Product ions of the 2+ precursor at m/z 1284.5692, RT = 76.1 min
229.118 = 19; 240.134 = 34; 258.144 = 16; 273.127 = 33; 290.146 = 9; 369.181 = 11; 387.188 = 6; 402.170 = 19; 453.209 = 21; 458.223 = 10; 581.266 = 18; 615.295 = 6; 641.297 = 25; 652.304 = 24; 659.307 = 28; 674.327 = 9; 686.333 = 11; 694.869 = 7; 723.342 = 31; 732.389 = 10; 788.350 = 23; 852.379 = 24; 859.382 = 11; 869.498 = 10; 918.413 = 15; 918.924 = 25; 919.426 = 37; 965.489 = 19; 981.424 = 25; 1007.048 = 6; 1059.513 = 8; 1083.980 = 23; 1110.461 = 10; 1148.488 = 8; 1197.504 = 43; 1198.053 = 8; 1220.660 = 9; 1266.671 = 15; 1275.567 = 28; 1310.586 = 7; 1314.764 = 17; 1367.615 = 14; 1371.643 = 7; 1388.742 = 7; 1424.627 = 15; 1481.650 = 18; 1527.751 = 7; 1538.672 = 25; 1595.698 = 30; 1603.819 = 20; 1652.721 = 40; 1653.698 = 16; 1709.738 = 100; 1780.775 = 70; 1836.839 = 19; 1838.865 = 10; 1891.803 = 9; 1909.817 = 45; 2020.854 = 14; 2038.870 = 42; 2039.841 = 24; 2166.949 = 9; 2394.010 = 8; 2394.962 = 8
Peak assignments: 290.146: y2 +DR | 453.209: y3 +Y | 581.266: y4 +Q | 652.304: y5 +A | 723.342: y6 +A | 852.379: y7 +E | 981.424: y8 +E | 1110.461: y9 +E | 1197.504: y10 +S | 1310.586: y11 +I | 1367.615: y12 +G | 1424.627: y13 +G | 1481.650: y14 +G | 1538.672: y15 +G | 1595.698: y16 +G | 1652.721: y17 +G | 1709.738: y18 +G | 1780.775: y19 +A | 1909.817: y20 +E | 2038.870: y21 +E | 2166.949: y22 +K | 1083.980: y22(2+) | 1148.488: y23(2+) +E | 273.127: b2 +(ac)-MV | 402.170: b3 +E | 659.307: b5 +KE | 788.350: b6 +E | 859.382: b7 +A | 2394.010: b24 | 1891.803: y20-H2O | 2020.854: y21-H2O | 641.297: b5-H2O | 1275.567: p-H2O(2+) | 229.118: VE internal | 240.134: EK-H2O internal | 258.144: EK internal | 387.188: EKE internal | 458.223: KEEA internal
Leading candidate: (ac)-MVEKEEAGGGGGGGISEEEAAQYDR
Estimated confidence: 99%
Other possibilities: none
Molecular formula: C104H162N30O44S | Theoretical neutral mass: 2567.1082 Da | Mass error: +6.1 ppm | Explained intensity: 73% | Bonds covered: 23 of 24 | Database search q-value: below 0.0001 | Protein: SUMO-activating enzyme subunit 1 (Sae1, Q9R1T2) | Order taken from the database: M1-V2

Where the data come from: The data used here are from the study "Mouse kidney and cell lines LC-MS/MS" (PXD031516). Organism(s): Mus musculus. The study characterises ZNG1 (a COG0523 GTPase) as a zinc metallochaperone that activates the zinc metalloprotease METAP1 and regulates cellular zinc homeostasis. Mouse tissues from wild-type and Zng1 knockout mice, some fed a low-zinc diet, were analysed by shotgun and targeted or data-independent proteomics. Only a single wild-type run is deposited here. Sample conditions: genotype: wild type. Enzyme: trypsin. Fragmentation by HCD.